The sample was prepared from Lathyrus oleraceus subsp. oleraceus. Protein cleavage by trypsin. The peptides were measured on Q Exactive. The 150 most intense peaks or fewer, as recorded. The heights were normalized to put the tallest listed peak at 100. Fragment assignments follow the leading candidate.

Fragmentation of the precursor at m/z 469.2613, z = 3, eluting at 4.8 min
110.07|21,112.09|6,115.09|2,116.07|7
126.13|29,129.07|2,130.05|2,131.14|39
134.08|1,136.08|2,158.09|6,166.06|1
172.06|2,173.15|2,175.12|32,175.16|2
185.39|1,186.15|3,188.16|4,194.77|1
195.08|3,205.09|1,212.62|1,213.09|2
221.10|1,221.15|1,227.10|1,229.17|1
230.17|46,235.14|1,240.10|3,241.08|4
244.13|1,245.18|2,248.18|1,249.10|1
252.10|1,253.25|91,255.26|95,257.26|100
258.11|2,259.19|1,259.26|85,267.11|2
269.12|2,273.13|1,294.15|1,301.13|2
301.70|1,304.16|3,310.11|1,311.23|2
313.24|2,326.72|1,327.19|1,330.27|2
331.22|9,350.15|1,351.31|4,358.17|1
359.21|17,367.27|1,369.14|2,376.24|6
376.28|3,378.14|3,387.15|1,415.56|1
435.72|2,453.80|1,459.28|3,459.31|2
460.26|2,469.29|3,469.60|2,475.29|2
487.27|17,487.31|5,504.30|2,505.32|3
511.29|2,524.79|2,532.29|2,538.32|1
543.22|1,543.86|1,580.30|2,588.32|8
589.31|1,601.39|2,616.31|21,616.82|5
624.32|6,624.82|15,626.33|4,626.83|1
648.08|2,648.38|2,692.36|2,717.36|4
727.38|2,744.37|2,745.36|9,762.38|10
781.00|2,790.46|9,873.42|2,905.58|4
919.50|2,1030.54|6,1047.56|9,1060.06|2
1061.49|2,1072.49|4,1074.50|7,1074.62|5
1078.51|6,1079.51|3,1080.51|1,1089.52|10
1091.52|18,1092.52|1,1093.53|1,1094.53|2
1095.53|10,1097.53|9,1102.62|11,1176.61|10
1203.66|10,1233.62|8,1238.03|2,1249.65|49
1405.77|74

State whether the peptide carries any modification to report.
Yes. What should be reported: a TMT 6/10/11-plex tag on the N-terminus and a TMT 6/10/11-plex tag on K5.

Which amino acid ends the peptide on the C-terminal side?
R, arginine.

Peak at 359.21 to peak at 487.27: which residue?
Peak-to-peak difference 128.06; matches glutamine (Q), residue mass 128.06.

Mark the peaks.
{"175.12": "y1", "304.16": "y2", "331.22": "y3²⁺", "790.46": "y4", "919.50": "y5", "460.26": "y5²⁺", "1047.56": "y6", "359.21": "b1", "487.27": "b2", "616.31": "b3", "745.36": "b4", "1102.62": "b5", "158.09": "y1-NH3", "1030.54": "y6-NH3", "459.28": "a2", "588.32": "a3", "717.36": "a4", "1074.62": "a5", "1405.77": "precursor", "112.09": "imm(R-NH3)", "230.17": "whole tag", "126.13": "tag reporter", "131.14": "tag reporter"}

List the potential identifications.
{"[TMT6plex]-EQEEK[TMT6plex]ER": "99%"}